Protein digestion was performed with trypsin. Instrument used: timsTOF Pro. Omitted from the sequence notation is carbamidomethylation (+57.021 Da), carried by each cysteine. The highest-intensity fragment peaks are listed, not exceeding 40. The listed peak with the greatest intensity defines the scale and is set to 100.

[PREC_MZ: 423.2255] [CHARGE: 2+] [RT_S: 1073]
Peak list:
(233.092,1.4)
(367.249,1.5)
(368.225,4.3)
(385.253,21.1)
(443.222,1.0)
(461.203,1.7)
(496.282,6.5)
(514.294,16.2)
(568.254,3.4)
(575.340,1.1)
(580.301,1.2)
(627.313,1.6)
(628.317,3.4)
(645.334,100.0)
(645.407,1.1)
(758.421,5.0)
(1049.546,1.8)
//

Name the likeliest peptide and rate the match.
SIMEPIR
Confidence in the match: 0.99

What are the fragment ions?
y3-NH3+ (368.23) | y3+ (385.25) | b4+ (461.20) | y4-H2O+ (496.28) | y4+ (514.29) | y5+ (645.33) | y6+ (758.42)

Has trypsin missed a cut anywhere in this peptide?
Missed sites: 0.

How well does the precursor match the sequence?
We calculate m/z 423.2311, so the error is -13.3 ppm.

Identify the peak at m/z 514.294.
The ion at m/z 514.294 is y4+, corresponding to the last 4 residues (EPIR), charge 1+.